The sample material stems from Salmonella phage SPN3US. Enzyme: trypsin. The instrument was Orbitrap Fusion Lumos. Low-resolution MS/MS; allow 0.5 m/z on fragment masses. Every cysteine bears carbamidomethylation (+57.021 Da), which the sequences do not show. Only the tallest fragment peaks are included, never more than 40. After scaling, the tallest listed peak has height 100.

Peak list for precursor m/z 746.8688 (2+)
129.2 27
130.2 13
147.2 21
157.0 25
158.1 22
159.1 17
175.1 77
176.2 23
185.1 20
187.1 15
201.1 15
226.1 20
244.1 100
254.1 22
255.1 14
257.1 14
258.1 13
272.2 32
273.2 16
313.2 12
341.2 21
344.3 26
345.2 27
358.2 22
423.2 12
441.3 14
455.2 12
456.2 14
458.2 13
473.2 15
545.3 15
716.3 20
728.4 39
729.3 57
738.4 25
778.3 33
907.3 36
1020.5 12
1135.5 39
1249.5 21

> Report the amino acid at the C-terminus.
K, that is, lysine.

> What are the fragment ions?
{"147.2": "y1 +K", "244.1": "y2 +P", "358.2": "y3 +N", "473.2": "y4 +D", "778.3": "b6", "907.3": "b7 +E", "1020.5": "b8 +I", "1135.5": "b9 +D", "1249.5": "b10 +N", "226.1": "y2-18", "341.2": "y3-17", "455.2": "y4-18", "456.2": "y4-17", "129.2": "a1 or y1-18"}

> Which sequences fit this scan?
RELTYDEIDNPK (very high, 99%)

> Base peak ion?
The peak at m/z 244.1 belongs to y2, i.e. the last 2 residues (PK), charge 1+.